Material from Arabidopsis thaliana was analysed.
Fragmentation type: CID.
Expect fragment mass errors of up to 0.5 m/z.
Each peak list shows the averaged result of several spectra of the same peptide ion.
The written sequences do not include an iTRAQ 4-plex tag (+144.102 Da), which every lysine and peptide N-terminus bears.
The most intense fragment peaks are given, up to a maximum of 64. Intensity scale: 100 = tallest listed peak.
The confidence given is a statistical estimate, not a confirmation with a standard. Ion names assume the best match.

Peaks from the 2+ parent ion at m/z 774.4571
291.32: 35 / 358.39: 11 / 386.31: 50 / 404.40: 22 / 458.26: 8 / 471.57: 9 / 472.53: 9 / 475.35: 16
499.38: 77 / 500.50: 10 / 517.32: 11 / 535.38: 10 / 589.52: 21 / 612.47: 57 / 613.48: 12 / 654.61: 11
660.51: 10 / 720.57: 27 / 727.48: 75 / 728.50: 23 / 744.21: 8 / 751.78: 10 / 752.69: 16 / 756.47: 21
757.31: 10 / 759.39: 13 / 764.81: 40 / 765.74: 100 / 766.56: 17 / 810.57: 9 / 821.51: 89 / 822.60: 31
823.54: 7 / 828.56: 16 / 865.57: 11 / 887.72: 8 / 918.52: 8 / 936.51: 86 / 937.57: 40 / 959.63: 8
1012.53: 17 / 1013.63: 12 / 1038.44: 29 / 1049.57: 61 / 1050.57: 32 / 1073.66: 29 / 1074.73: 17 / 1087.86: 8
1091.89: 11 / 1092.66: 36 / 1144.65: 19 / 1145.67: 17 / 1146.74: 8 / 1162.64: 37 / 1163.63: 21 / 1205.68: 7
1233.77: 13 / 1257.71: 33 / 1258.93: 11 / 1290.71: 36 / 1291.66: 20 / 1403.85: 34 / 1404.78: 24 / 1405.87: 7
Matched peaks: y1 +K 291.32, y2 +L 404.40, y3 +A 475.35, y4 +N 589.52, y5 +M 720.57, y6 +T 821.51, y7 +D 936.51, y8 +L 1049.57, y9 +L 1162.64, y10 +A 1233.77, y11 +G 1290.71, b3 +LGA 386.31, b4 +L 499.38, b5 +L 612.47, b6 +D 727.48, b7 +T 828.56, b8 +M 959.63, b9 +N 1073.66, b10 +A 1144.65, b11 +L 1257.71, y3-NH3 458.26, y7-H2O 918.52, b7-H2O 810.57, a3 358.39, precursor-H2O^2 765.74, b4 isotope 500.50, b5 isotope 613.48, b6 isotope 728.50, y6 isotope 822.60, y7 isotope 937.57, y8 isotope 1050.57, b9 isotope 1074.73, y9 isotope 1163.63, y11 isotope 1291.66
Sequence: LGALLDTMNALK
Confidence in the match: very strong, 99%
Mods: only the fixed ones | Chemical formula: C63[13C]6H122N16[15N]2O19S | Monoisotopic mass: 1546.8996 Da | Explained intensity: 72% | Backbone bonds with an ion: 11 of 11 | Protein: ACT domain-containing protein ACR11 (ACR11, Q9FZ47) | Residues: 107-118 | Protein's organism: Arabidopsis thaliana | Stretches of unproven order: none